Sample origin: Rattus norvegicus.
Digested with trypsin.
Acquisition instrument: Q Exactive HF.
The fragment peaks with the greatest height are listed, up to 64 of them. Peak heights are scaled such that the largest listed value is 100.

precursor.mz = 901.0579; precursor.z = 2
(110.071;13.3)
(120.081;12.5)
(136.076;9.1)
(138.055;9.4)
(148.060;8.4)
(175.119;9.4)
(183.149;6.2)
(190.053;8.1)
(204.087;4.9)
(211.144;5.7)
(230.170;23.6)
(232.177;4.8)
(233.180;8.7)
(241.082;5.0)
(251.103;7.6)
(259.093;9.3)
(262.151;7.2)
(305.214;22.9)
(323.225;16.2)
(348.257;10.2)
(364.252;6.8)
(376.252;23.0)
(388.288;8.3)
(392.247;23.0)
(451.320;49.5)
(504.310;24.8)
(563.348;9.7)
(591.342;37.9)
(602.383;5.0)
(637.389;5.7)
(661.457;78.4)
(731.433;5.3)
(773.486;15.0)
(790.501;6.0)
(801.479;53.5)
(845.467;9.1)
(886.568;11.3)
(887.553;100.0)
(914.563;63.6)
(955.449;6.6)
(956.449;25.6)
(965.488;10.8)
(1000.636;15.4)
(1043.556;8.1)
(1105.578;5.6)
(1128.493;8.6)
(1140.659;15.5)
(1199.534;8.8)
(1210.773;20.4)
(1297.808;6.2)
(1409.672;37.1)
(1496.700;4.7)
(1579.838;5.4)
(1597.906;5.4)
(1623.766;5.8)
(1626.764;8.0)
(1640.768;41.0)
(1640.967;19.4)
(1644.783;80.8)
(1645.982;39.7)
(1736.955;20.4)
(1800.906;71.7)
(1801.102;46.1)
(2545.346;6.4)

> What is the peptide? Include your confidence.
[TMTpro]-AQSPLLPEPLK[TMTpro] (confidence 99%)

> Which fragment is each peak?
887.553 y5, 661.457 y3, 914.563 b6, 801.479 b5, 451.320 y1, 1801.102 parent, 591.342 b3, 504.310 b2, 376.252 b1, 305.214 whole tag, 1210.773 y8, 1140.659 b8, 1000.636 y6, 773.486 a5, 886.568 a6, 348.257 a1, 563.348 a3, 183.149 int. PL-CO, 1297.808 y9, 790.501 y4, 211.144 int. PL

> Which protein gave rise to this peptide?
Microtubule-associated protein 6 (Map6, Q63560), residues 734 to 744.